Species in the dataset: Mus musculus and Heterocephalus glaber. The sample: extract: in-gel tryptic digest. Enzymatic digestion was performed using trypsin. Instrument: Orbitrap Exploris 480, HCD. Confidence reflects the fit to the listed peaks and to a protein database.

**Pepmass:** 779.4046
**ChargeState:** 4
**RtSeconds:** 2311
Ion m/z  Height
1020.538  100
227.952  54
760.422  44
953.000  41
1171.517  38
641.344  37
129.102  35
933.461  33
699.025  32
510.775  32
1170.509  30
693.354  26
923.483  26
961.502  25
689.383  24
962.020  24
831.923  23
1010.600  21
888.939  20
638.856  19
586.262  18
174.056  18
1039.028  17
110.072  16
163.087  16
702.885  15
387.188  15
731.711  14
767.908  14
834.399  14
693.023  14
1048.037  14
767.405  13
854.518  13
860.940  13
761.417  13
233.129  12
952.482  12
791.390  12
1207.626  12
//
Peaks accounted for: y10 at 1020.538; y8 at 760.422; b18²⁺ at 953.000; y1-H2O at 129.102; b19³⁺ at 699.025; y10²⁺ at 510.775; y9 at 923.483; y7 at 689.383; b15²⁺ at 831.923; b10 at 1010.600; b17²⁺ at 888.939; b12²⁺ at 638.856; b19-H2O²⁺ at 1039.028; imm H at 110.072; b13²⁺ at 702.885; b14²⁺ M+1 at 767.908; b19²⁺ at 1048.037; b14²⁺ at 767.405; b8 at 854.518; b27³⁺ at 952.482
Ranked matches:
1) VLRGVEVTVGHEQEEGGKW(kyn)PYAGTAEAIK	about even